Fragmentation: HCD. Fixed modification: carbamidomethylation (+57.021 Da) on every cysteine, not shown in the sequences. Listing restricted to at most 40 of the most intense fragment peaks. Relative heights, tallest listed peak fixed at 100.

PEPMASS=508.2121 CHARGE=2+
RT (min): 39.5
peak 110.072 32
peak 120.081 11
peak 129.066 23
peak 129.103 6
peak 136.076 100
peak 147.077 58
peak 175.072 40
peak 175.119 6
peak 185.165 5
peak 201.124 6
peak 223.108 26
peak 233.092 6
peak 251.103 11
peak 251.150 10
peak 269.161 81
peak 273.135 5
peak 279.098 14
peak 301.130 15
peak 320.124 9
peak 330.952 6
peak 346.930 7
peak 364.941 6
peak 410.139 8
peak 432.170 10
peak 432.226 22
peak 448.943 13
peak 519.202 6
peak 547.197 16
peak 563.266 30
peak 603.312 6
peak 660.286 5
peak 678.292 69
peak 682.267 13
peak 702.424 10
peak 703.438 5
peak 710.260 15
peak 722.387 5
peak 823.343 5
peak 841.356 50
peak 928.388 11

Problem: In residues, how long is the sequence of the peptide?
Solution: Its length is 8 residues.

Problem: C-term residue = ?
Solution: L/I (leucine or isoleucine).

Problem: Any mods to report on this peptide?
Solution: None.

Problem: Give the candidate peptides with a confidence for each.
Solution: SSYDMYHL [99%]

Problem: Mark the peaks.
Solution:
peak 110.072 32 H immonium
peak 120.081 11 ?
peak 129.066 23 ?
peak 129.103 6 ?
peak 136.076 100 Y immonium
peak 147.077 58 a2
peak 175.072 40 b2
peak 175.119 6 ?
peak 185.165 5 ?
peak 201.124 6 ?
peak 223.108 26 internal SY-CO
peak 233.092 6 internal SY-H2O
peak 251.103 11 internal SY
peak 251.150 10 y2-H2O
peak 269.161 81 y2
peak 273.135 5 internal YH-CO
peak 279.098 14 internal YD
peak 301.130 15 internal YH
peak 320.124 9 b3-H2O
peak 330.952 6 ?
peak 346.930 7 ?
peak 364.941 6 ?
peak 410.139 8 internal YDM
peak 432.170 10 internal MYH
peak 432.226 22 y3
peak 448.943 13 ?
peak 519.202 6 ?
peak 547.197 16 internal DMYH
peak 563.266 30 y4
peak 603.312 6 ?
peak 660.286 5 y5-H2O
peak 678.292 69 y5
peak 682.267 13 ?
peak 702.424 10 ?
peak 703.438 5 ?
peak 710.260 15 ?
peak 722.387 5 ?
peak 823.343 5 y6-H2O
peak 841.356 50 y6
peak 928.388 11 y7

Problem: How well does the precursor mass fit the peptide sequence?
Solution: That is an error of -2.0 ppm, since the calculated m/z is 508.2131.

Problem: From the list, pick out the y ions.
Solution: y2, y3, y4, y5, y6 and y7.